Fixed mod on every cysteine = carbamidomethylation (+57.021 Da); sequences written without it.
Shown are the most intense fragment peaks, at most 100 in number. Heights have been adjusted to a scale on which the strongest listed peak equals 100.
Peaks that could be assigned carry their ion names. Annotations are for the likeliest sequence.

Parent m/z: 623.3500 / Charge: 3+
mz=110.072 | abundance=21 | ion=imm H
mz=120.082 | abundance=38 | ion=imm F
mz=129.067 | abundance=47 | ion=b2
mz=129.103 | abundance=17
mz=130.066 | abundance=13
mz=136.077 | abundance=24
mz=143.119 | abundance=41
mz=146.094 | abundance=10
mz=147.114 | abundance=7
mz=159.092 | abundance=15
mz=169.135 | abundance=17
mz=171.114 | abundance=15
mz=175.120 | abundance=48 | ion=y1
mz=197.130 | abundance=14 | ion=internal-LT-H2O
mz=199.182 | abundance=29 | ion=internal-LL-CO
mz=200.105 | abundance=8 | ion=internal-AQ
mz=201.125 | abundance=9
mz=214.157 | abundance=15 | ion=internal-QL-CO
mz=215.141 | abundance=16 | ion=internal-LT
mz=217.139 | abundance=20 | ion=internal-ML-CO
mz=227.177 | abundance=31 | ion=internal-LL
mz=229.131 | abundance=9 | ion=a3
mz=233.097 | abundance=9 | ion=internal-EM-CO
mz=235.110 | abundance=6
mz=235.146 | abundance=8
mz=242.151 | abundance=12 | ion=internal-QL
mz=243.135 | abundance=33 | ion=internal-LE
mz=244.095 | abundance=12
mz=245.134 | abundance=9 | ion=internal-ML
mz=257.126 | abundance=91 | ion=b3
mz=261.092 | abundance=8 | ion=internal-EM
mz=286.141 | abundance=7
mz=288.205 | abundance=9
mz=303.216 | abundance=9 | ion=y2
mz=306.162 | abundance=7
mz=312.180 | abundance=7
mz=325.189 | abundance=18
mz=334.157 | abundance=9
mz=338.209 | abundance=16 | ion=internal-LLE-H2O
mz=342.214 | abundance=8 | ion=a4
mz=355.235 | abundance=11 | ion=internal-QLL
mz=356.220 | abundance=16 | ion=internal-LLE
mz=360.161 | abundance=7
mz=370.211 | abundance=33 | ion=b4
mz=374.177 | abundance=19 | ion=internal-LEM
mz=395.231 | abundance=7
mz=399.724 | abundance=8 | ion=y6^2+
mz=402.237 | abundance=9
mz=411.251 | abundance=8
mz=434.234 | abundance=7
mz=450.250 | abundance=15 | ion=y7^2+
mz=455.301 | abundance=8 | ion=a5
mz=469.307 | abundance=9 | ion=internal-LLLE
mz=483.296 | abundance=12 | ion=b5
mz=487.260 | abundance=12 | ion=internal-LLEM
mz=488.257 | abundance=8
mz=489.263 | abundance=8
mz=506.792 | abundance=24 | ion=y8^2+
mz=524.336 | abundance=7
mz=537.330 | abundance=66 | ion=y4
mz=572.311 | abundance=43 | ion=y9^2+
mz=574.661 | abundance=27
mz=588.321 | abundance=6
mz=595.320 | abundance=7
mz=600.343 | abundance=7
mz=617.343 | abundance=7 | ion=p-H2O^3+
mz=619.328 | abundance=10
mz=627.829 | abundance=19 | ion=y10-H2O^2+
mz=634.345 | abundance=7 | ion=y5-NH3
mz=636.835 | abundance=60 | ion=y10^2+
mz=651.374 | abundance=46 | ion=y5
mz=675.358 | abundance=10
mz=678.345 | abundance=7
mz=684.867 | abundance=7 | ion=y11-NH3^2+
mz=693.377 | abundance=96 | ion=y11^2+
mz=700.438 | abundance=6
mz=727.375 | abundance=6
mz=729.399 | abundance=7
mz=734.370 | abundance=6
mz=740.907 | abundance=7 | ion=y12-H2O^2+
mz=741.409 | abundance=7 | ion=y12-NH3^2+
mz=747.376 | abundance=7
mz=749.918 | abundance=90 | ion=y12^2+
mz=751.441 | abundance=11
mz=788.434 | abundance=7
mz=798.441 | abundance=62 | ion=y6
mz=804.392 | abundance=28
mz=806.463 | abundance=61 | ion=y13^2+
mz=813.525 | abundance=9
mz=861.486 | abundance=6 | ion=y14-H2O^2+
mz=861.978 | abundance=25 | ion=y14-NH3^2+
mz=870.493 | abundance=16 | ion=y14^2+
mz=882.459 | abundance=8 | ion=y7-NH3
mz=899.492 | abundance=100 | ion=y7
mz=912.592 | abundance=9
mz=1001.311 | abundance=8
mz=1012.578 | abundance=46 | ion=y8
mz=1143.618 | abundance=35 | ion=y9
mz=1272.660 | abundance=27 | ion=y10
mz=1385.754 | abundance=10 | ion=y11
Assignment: GAQLLLEMLTFNPHKR
Reliability: almost certain, 99%
Other contenders: n/a
PTMs: none | Formula: C84H138N24O22S | Calculated mass: 1867.0138 Da | Intensity explained: 75% | Source protein: Cyclin-dependent kinase 4 (CDK4, P11802) | Taxon: Homo sapiens | Residues whose order the peaks leave open: G1-A2, P13-H14

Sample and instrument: Sample source (organism): Homo sapiens. Fragment ions were generated by HCD.